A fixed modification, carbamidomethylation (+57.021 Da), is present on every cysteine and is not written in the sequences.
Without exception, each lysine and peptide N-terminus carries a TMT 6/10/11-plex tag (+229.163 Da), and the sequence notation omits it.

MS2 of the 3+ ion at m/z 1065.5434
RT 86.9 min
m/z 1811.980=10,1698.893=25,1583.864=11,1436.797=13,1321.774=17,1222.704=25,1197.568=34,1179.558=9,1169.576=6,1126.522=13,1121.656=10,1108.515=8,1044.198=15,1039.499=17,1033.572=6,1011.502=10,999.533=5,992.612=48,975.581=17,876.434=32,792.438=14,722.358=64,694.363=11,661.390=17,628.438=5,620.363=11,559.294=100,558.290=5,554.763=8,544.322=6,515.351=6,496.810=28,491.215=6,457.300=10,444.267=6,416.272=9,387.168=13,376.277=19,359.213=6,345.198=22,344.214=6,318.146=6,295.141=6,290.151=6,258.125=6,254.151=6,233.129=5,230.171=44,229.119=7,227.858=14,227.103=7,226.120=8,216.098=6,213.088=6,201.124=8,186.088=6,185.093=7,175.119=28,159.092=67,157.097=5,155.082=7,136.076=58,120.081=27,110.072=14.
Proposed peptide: DVDYPGYSAWLDFDVTEPSYLRK
Certainty: 99%
Modified residues: only the fixed ones; Formula: C143[13C]8H218N30[15N]2O44; Calculated monoisotopic mass: 3193.6014 Da; Intensity explained: 82%; Cleavages seen: 17 of 22; Observed mass: 3193.608 Da; Stretches of unproven order: P5-G6, P18-R22
What each peak is:
  120.081 imm. F
  136.076 imm. Y
  155.082 PG internal
  157.097 PS-28 internal
  159.092 imm. W
  185.093 PS internal
  201.124 VT internal
  227.103 EP internal
  229.119 LD internal
  230.171 cleaved tag
  258.125 AW internal
  318.146 YPG internal
  345.198 b1
  376.277 y1
  416.272 a2
  444.267 b2
  491.215 LDFD internal
  496.810 y6^2
  515.351 y2-17
  559.294 b3
  628.438 y3-17
  661.390 y9^2
  694.363 a4
  722.358 b4
  792.438 y11^2
  876.434 b6
  975.581 y6-17
  992.612 y6
  999.533 y14^2
  1011.502 a7
  1039.499 b7
  1108.515 b8-18
  1121.656 y7
  1126.522 b8
  1169.576 a9
  1179.558 b9-18
  1197.568 b9
  1222.704 y8
  1321.774 y9
  1436.797 y10
  1583.864 y11
  1698.893 y12
  1811.980 y13

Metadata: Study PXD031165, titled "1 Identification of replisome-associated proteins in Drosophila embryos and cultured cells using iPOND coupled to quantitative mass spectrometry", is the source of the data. Species sampled: Drosophila melanogaster. Conditions of this sample: extract: iPOND streptavidin pull-down of EdU-labelled nascent chromatin; multiplexed conditions: EdU pulse and thymidine chase replicates. Digest: trypsin. Acquired with HCD fragmentation.